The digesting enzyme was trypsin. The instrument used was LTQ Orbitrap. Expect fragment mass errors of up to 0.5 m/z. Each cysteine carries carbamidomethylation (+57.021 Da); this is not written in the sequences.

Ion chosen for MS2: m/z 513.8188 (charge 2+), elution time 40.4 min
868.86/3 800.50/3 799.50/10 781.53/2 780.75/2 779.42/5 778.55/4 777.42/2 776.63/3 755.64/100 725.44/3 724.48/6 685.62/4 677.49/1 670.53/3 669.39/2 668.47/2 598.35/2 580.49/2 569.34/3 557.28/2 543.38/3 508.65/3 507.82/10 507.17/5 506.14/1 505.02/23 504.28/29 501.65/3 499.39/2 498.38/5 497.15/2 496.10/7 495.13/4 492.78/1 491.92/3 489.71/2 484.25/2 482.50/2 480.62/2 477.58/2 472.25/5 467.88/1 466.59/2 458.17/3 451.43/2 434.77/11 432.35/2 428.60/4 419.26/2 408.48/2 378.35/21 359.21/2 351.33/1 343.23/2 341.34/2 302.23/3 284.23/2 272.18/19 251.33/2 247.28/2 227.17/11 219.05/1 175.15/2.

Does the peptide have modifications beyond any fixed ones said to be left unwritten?
No, none.

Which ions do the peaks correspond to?
359.21: y3 +LAR; 458.17: y4 +V; 755.64: y7 +PSL; 378.35: y7^2; 434.77: y8^2 +I; 272.18: b3 +SAI; 569.34: b6 +PSL; 668.47: b7 +V; 781.53: b8 +L; 505.02: precursor-H2O^2

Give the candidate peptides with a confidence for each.
SAIPSLVLAR
Estimated confidence: confident
Other candidates: none

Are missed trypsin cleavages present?
Count: 0.

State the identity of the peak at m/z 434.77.
For m/z 434.77, the assignment is y8^2: the last 8 residues (IPSLVLAR), charge 2+.